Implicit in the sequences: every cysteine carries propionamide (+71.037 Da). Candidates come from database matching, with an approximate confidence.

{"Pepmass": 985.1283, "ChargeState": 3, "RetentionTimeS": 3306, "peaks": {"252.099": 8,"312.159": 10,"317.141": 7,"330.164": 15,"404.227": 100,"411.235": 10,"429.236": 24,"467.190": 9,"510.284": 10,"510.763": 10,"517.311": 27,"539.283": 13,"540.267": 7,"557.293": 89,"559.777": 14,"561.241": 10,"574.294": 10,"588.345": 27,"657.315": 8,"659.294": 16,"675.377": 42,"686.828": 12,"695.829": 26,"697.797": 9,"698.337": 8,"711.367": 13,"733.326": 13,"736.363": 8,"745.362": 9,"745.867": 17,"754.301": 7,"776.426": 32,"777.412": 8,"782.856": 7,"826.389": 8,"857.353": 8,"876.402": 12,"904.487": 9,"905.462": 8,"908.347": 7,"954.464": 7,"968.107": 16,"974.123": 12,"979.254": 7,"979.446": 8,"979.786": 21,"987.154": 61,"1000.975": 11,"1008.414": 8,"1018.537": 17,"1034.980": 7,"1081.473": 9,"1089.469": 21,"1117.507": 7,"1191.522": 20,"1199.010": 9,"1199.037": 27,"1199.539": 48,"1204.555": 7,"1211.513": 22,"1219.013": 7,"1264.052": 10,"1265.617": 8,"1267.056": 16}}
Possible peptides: {"VTEVQPGDQYSMEVQDENQTSAITQR": "99%"}
Chemical formula: C121H193N35O49S
Precursor error: +7.6 ppm
Share of listed intensity explained: 58%
Backbone bonds with an ion: 18 of 25
Organism: Homo sapiens
Residues the ladder does not order: V1-E3, P6-G7, M12-E13, Q15-D16, T24-R26
Assigned peaks:
404.227 → y3 +TQR
517.311 → y4 +I
588.345 → y5 +A
675.377 → y6 +S
776.426 → y7 +T
904.487 → y8 +Q
1018.537 → y9 +N
574.294 → y10(2+) +E
695.829 → y12(2+) +QD
745.362 → y13(2+) +V
1199.037 → y21(2+)
330.164 → b3 +VTE
429.236 → b4 +V
557.293 → b5 +Q
711.367 → b7 +PG
826.389 → b8 +D
954.464 → b9 +Q
1117.507 → b10 +Y
1204.555 → b11 +S
686.828 → y12-H2O(2+)
736.363 → y13-H2O(2+)
312.159 → b3-H2O
539.283 → b5-H2O
540.267 → b5-NH3
979.446 → prec-NH3(3+)
979.786 → prec-NH3(3+)+i
1199.539 → y21(2+)+i

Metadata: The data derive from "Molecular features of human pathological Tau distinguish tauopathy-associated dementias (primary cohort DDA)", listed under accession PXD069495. Sample: Homo sapiens. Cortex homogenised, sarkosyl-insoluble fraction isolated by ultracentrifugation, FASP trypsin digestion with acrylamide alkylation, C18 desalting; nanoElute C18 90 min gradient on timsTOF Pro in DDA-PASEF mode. Sample details: material: cerebral cortex; clinical group: chronic traumatic encephalopathy; extract: sarkosyl-insoluble fraction. Digestion of the proteins employed trypsin. MS instrument: timsTOF Pro.